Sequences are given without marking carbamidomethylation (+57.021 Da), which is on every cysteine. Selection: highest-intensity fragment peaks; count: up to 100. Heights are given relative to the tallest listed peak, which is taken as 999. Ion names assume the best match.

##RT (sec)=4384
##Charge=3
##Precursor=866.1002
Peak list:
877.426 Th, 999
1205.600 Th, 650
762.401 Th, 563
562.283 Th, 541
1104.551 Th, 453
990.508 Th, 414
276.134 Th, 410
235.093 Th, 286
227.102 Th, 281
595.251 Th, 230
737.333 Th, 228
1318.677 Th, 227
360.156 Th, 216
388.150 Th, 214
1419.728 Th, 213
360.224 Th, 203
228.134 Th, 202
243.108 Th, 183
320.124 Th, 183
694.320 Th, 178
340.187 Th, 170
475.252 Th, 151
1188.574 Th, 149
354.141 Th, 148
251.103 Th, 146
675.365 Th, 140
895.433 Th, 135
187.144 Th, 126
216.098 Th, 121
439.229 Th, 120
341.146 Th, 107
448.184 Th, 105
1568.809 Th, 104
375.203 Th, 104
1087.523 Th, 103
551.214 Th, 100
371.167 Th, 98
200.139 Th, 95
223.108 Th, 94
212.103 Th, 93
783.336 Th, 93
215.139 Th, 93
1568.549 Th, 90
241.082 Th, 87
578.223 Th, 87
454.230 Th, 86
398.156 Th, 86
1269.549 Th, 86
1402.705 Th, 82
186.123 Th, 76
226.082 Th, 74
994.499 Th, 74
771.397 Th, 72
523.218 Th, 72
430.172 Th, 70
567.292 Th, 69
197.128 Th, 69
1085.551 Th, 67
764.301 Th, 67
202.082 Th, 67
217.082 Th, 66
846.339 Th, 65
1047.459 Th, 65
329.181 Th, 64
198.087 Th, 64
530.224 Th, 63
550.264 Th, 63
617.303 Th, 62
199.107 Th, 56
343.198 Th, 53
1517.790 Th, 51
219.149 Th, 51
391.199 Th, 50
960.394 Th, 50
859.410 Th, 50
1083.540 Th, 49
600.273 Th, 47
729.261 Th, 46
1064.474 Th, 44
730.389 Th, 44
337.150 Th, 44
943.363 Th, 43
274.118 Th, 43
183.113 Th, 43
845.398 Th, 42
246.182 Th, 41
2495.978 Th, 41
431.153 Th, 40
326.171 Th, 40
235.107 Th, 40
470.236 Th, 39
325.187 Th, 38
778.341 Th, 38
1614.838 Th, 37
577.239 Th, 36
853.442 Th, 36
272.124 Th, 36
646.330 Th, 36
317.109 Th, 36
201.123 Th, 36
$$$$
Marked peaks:
- 183.113: SL-H2O internal
- 187.144: LT-CO internal
- 197.128: LT-H2O internal
- 198.087: TN-H2O internal
- 200.139: VQ-CO internal
- 201.123: SL internal
- 215.139: LT internal
- 216.098: TN internal
- 228.134: VQ internal
- 243.108: QN internal
- 246.182: y2
- 276.134: FQ internal
- 317.109: SDN internal
- 320.124: b3
- 329.181: y6-H2O 2+
- 343.198: y3-NH3
- 360.224: y3
- 371.167: QNQ internal
- 375.203: QFV internal
- 430.172: b4-H2O
- 431.153: b4-NH3
- 448.184: b4
- 470.236: VQNQ internal
- 475.252: y4
- 562.283: y5
- 577.239: b5-H2O
- 578.223: b5-NH3
- 595.251: b5
- 675.365: y6
- 694.320: b6
- 762.401: y7
- 859.410: y8-H2O
- 877.426: y8
- 990.508: y9
- 1047.459: b9-NH3
- 1064.474: b9
- 1087.523: y10-NH3
- 1104.551: y10
- 1188.574: y11-NH3
- 1205.600: y11
- 1318.677: y12
- 1402.705: y13-NH3
- 1419.728: y13
Sequence: GDFQFVQNQLTITNLDSLSDNVK
Certainty: secure, 99%
Mods: none
Monoisotopic mass: 2595.2817 Da
Bonds covered: 17 of 22
Neutral mass: 2595.279 Da

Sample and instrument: Species sampled: Schistosoma mansoni. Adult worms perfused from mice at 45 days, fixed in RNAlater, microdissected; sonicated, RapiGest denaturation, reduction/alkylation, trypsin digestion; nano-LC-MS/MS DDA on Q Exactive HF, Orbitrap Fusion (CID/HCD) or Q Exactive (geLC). Recorded for this sample: material: esophageal fragment; time: adult, 45 days after mouse infection. The digestion used trypsin.